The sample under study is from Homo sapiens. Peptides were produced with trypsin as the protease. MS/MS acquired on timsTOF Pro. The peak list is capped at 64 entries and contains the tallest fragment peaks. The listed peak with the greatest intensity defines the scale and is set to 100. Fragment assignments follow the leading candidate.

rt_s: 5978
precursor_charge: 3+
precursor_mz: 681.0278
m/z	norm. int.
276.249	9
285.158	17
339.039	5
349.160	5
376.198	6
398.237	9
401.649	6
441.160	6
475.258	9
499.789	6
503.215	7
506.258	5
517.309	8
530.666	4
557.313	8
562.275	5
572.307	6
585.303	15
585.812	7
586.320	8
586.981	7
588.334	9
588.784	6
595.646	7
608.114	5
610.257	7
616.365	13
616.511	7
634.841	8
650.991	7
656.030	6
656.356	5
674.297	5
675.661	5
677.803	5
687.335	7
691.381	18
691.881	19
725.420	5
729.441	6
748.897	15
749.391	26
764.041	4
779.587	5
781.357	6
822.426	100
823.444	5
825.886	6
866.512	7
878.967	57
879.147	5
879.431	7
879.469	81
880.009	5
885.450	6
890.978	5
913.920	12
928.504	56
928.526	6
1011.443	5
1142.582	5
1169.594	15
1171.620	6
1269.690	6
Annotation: 616.37 (y5), 729.44 (y6 +L), 866.51 (y7 +H), 1169.59 (y9 +C[Propionamide]E), 585.30 (y9²⁺), 634.84 (y10²⁺ +V), 691.38 (y11²⁺ +L), 748.90 (y12²⁺ +D), 822.43 (y13²⁺ +F), 878.97 (y14²⁺ +L), 928.50 (y15²⁺ +V), 285.16 (b3 +GQV), 398.24 (b4 +L), 475.26 (int VLFD), 691.88 (y11²⁺ 13C), 879.47 (y14²⁺ 13C)
Top hit: GQVLFDLVC[Propionamide]EHLNLLEK [confident]
Chemical formula: C92H149N23O27S; Calculated monoisotopic mass: 2040.0714 Da; Precursor mass error: -4.8 ppm; Share of listed intensity explained: 59%; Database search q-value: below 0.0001; Organism: Homo sapiens; Stretches of unproven order: G1-Q2, C9-E10, N13-K17